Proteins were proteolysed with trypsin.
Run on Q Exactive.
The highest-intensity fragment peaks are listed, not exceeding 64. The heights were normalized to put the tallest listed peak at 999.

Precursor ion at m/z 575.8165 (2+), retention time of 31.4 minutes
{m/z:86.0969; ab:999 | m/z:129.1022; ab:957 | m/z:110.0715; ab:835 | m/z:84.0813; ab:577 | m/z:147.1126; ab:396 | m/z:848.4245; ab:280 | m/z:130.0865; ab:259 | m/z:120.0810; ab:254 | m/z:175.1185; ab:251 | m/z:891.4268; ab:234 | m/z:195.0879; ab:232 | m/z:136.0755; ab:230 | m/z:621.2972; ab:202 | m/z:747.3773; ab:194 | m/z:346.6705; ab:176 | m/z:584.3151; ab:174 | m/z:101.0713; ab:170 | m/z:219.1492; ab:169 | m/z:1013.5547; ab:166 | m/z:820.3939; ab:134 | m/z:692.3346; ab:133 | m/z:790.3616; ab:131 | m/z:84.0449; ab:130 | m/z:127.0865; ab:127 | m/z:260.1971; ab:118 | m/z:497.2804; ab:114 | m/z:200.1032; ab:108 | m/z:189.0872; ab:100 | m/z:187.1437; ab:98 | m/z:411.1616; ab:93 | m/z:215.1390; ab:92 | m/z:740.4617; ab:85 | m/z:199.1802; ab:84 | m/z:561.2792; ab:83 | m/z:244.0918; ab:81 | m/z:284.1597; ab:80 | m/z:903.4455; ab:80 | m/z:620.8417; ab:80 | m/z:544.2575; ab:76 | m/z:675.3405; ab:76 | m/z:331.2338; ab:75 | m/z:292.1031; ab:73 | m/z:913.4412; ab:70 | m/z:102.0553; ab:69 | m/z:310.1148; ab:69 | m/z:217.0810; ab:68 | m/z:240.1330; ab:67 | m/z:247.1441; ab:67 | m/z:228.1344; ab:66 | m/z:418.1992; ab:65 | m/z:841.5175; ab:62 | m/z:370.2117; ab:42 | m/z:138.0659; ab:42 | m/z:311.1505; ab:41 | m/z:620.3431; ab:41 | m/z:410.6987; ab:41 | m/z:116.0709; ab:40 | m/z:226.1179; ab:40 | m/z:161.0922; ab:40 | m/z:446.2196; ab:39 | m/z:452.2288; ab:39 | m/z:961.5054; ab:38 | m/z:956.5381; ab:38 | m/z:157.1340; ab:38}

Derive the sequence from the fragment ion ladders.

Precursor neutral mass is 1149.618 Da (m/z 575.8165, charge state 2+).

y ions: C-terminus first, starting mass water plus a proton (19.018):
y1 147.1126: +128.0948 = K
y2 260.1971: +113.0845 = L/I
y3 331.2338: +71.0367 = A
y? 740.4617: +409.2279 = a gap (residues unknown)
y? 841.5175: +101.0558 = T
y? 956.5381: +115.0206 = D
y? 1013.5547: +57.0166 = G
From the end of the y ladder to the whole peptide (MH+): 137.07 = H

The b series is read from the N-terminus and starts from a proton (1.007):
b2 195.0879: +194.0806 = tentatively G + H, order unknown
b3 310.1148: +115.0269 = D
b4 411.1616: +101.0468 = T
b6 621.2972: +210.1356 = tentatively L/I + P, order unknown
b7 692.3346: +71.0374 = A
b8 820.3939: +128.0593 = Q
b9 891.4268: +71.0329 = A
Mass difference, last b ion to MH+ minus H2O: 241.19 = tentatively K + L/I, order unknown

Together the steps give HGDT<210.1356>AQALK, with each open stretch written as its mass. Leu and Ile weigh the same, so both are written L.

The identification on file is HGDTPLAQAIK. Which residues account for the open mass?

PL weighs 210.137, for the gap of 210.1356.
Peptide mass: 1149.614 Da (calculated).

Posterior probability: 99%
Explained peaks:
147.1126: y1+
260.1971: y2+
331.2338: y3+
740.4617: y7+
841.5175: y8+
956.5381: y9+
1013.5547: y10+
195.0879: b2+
310.1148: b3+
411.1616: b4+
621.2972: b6+
311.1505: b6++
692.3346: b7+
346.6705: b7++
820.3939: b8+
410.6987: b8++
891.4268: b9+
446.2196: b9++
129.1022: y1-H2O+
130.0865: y1-NH3+
292.1031: b3-H2O+
189.0872: int DT-CO
200.1032: int AQ
217.0810: int DT
84.0449: immonium Q-NH3
84.0813: immonium K-NH3
86.0969: immonium L/I
101.0713: immonium Q
110.0715: immonium H